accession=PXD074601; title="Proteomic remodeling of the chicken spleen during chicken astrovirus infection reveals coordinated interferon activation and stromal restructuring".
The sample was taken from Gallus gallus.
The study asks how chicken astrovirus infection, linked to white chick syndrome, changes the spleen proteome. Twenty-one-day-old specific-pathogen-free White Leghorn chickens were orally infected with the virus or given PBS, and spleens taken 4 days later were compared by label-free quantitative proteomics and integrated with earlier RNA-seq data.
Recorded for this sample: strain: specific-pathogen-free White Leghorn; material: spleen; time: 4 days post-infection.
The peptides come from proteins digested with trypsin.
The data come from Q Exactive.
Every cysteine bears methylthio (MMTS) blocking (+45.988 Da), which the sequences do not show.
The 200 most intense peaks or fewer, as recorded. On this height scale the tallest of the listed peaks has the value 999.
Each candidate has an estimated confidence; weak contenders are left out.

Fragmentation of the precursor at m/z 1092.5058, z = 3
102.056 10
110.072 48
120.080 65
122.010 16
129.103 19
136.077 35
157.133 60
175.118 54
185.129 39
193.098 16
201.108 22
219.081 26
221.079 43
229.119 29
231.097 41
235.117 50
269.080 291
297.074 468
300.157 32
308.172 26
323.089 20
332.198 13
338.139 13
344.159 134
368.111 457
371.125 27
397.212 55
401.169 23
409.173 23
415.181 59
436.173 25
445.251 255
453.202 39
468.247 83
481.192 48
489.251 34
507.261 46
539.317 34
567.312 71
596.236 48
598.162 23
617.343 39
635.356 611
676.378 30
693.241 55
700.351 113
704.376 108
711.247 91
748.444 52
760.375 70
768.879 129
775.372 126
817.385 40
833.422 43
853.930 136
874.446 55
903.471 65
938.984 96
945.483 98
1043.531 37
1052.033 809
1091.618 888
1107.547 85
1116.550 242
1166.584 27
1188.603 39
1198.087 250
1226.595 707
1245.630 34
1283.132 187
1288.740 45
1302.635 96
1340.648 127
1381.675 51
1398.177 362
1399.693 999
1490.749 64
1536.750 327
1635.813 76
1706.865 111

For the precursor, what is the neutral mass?
(m/z − 1.00728) × 3 = 3274.496 Da.

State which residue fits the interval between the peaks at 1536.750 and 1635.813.
Gap: 99.063 | Match: valine (V) | Residue mass: 99.068

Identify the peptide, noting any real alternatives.
1. CFAIDDLGYEPEAVAVHPGGGSVAVGGTDGNVR	99%

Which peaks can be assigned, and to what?
175.118 y(1) | 445.251 y(4) | 775.372 y(8) | 874.446 y(9) | 945.483 y(10) | 1188.603 y(13) | 1245.630 y(14) | 1302.635 y(15) | 1399.693 y(16) | 700.351 y(16)++ | 1536.750 y(17) | 768.879 y(17)++ | 1635.813 y(18) | 1706.865 y(19) | 853.930 y(19)++ | 903.471 y(20)++ | 938.984 y(21)++ | 1052.033 y(23)++ | 1116.550 y(24)++ | 1198.087 y(25)++ | 1226.595 y(26)++ | 1283.132 y(27)++ | 1340.648 y(28)++ | 1398.177 y(29)++ | 297.074 b(2) | 368.111 b(3) | 481.192 b(4) | 711.247 b(6) | 1381.675 y(16)-H2O | 760.375 y(17)-NH3++ | 1043.531 y(23)-NH3++ | 1107.547 y(24)-H2O++ | 693.241 b(6)-H2O | 122.010 a(1) | 269.080 a(2) | 453.202 a(4) | 157.133 AI-CO internal | 185.129 AI internal | 229.119 ID internal | 235.117 HP internal | 300.157 AID internal | 308.172 AVH internal | 332.198 FAI internal | 401.169 DDLG internal | 415.181 AIDD internal | 468.247 PEAVA internal | 567.312 PEAVAV internal | 102.056 E immonium | 110.072 H immonium | 120.080 F immonium | 136.077 Y immonium

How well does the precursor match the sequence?
Calculated m/z: 1092.5080; error: -2.1 ppm.

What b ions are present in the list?
b2, b3, b4 and b6.

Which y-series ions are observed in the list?
y1, y4, y8, y9, y10, y13, y14, y15, y16, y17, y18, y19, y20, y21, y23, y24, y25, y26, y27, y28 and y29.

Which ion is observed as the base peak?
m/z 1399.693 is y(16): the last 16 residues (PGGGSVAVGGTDGNVR), charge 1+.